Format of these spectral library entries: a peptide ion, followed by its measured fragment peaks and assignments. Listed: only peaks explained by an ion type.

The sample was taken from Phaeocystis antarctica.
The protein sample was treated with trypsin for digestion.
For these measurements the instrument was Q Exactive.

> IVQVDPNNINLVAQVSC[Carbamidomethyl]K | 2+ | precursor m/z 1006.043
pico 147.1122 intens. 17 [y1]
pico 185.1641 intens. 46 [a2]
pico 213.1597 intens. 19 [b2]
pico 228.1340 intens. 53 [internal-VQ]
pico 307.1440 intens. 19 [y2]
pico 341.2164 intens. 89 [b3]
pico 343.1587 intens. 52 [internal-QVD]
pico 394.1726 intens. 40 [y3]
pico 439.2265 intens. 11 [internal-PNNI]
pico 621.3065 intens. 13 [y5]
pico 692.3341 intens. 78 [y6]
pico 791.4056 intens. 17 [y7]
pico 904.4777 intens. 18 [y8]
pico 1018.5278 intens. 47 [y9]
pico 1456.7473 intens. 100 [y13]
pico 1571.7592 intens. 19 [y14]
Estimated confidence: 90%

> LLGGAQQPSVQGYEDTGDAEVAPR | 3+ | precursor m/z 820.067
pico 169.0956 intens. 12 [internal-AP]
pico 175.1184 intens. 59 [y1]
pico 185.0907 intens. 10 [internal-PS]
pico 186.0866 intens. 8 [internal-QG]
pico 193.0966 intens. 12 [internal-GY-CO]
pico 199.1803 intens. 16 [a2]
pico 200.1027 intens. 14 [internal-AQ]
pico 201.0855 intens. 11 [internal-AE]
pico 221.0915 intens. 9 [internal-GY]
pico 227.1743 intens. 11 [b2]
pico 228.1336 intens. 10 [internal-VQ]
pico 244.0914 intens. 35 [internal-GDA]
pico 255.1447 intens. 15 [y2-NH3]
pico 257.1251 intens. 9 [internal-QQ]
pico 268.1632 intens. 9 [internal-VAP]
pico 272.1708 intens. 69 [y2]
pico 299.1677 intens. 10 [internal-LGGA]
pico 314.1420 intens. 11 [internal-GGAQ]
pico 343.2068 intens. 53 [y3]
pico 442.2741 intens. 63 [y4]
pico 523.2869 intens. 15 [b6-NH3]
pico 540.3140 intens. 14 [b6]
pico 571.3147 intens. 38 [y5]
pico 642.3525 intens. 82 [y6]
pico 668.3676 intens. 52 [b7]
pico 745.3306 intens. 12 [y14-H2O++]
pico 757.3812 intens. 36 [y7]
pico 814.4034 intens. 100 [y8]
pico 915.4595 intens. 62 [y9]
pico 1030.4753 intens. 80 [y10]
pico 1159.5245 intens. 71 [y11]
pico 1379.5986 intens. 53 [y13]
Estimated confidence: 99%

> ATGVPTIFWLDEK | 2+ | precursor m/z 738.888
pico 102.0551 intens. 19 [imm(E)]
pico 120.0806 intens. 39 [imm(F)]
pico 129.1019 intens. 98 [y1-H2O]
pico 130.0858 intens. 13 [y1-NH3]
pico 145.0969 intens. 17 [a2]
pico 147.1122 intens. 21 [y1]
pico 155.0809 intens. 27 [b2-H2O]
pico 159.0912 intens. 94 [imm(W)]
pico 173.0915 intens. 29 [b2]
pico 212.1022 intens. 100 [b3-H2O]
pico 230.1128 intens. 34 [b3]
pico 258.1438 intens. 19 [y2-H2O]
pico 301.1860 intens. 63 [a4]
pico 329.1818 intens. 18 [b4]
pico 459.2607 intens. 13 [internal-PTIF]
pico 504.2624 intens. 14 [y4]
pico 690.3433 intens. 15 [y5]
pico 837.4168 intens. 24 [y6]
pico 1148.5958 intens. 73 [y9]
Estimated confidence: 99%

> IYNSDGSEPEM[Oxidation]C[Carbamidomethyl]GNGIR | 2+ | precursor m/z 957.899
pico 136.0752 intens. 36 [imm(Y)]
pico 174.0865 intens. 3 [internal-NS-CO]
pico 175.1180 intens. 14 [y1]
pico 184.0707 intens. 3 [internal-NS-H2O]
pico 202.0816 intens. 14 [internal-NS]
pico 227.1017 intens. 5 [internal-EP]
pico 249.1587 intens. 59 [a2]
pico 277.1537 intens. 33 [b2]
pico 278.1123 intens. 19 [internal-YN]
pico 299.0966 intens. 3 [internal-NSD-H2O]
pico 317.1071 intens. 4 [internal-NSD]
pico 345.2232 intens. 12 [y3]
pico 365.1448 intens. 5 [internal-YNS]
pico 374.1326 intens. 5 [internal-NSDG]
pico 391.1984 intens. 11 [b3]
pico 480.1715 intens. 7 [internal-YNSD]
pico 516.2909 intens. 4 [y5]
pico 525.2253 intens. 5 [y9++]
pico 676.3154 intens. 17 [y6]
pico 759.3518 intens. 7 [y7-CH4SO]
pico 823.3575 intens. 6 [y7]
pico 848.3381 intens. 5 [b8-H2O]
pico 985.4505 intens. 84 [y9-CH4SO]
pico 1049.4467 intens. 100 [y9]
pico 1114.4908 intens. 12 [y10-CH4SO]
pico 1178.4895 intens. 15 [y10]
pico 1201.5221 intens. 7 [y11-CH4SO]
pico 1258.5378 intens. 23 [y12-CH4SO]
pico 1265.5253 intens. 12 [y11]
pico 1322.5508 intens. 27 [y12]
pico 1638.6604 intens. 5 [y15]
Estimated confidence: 99%

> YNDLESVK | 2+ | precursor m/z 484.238
pico 72.0814 intens. 29 [imm(V)]
pico 84.0447 intens. 9 [imm(E-H2O)]
pico 84.0812 intens. 21 [imm(K-NH3)]
pico 86.0969 intens. 43 [imm(L/I)]
pico 102.0552 intens. 5 [imm(E)]
pico 129.1021 intens. 42 [y1-H2O]
pico 130.0863 intens. 13 [y1-NH3]
pico 136.0755 intens. 100 [imm(Y)]
pico 147.1127 intens. 19 [y1]
pico 201.1232 intens. 5 [internal-DL-CO]
pico 215.1391 intens. 2 [internal-LE-CO]
pico 229.1178 intens. 2 [internal-DL]
pico 243.1324 intens. 2 [internal-LE]
pico 246.1802 intens. 2 [y2]
pico 261.0861 intens. 2 [b2-NH3]
pico 278.1137 intens. 2 [b2]
pico 333.2135 intens. 7 [y3]
pico 393.1396 intens. 3 [b3]
pico 444.2425 intens. 3 [y4-H2O]
pico 462.2562 intens. 2 [y4]
pico 575.3375 intens. 2 [y5]
pico 690.3610 intens. 7 [y6]
pico 804.4091 intens. 2 [y7]
Estimated confidence: 99%

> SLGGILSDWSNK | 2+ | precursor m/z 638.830
pico 129.1021 intens. 68 [y1-H2O]
pico 130.0858 intens. 22 [y1-NH3]
pico 147.1124 intens. 49 [y1]
pico 159.0912 intens. 61 [imm(W)]
pico 173.1281 intens. 100 [a2]
pico 183.1121 intens. 8 [b2-H2O]
pico 201.1228 intens. 43 [b2]
pico 228.1335 intens. 15 [internal-LGG]
pico 261.1584 intens. 52 [y2]
pico 315.1647 intens. 14 [b4]
pico 348.1863 intens. 11 [y3]
pico 534.2636 intens. 11 [y4]
pico 736.3168 intens. 15 [y6]
pico 849.4127 intens. 18 [y7]
pico 1076.5374 intens. 16 [y10]
Estimated confidence: 99%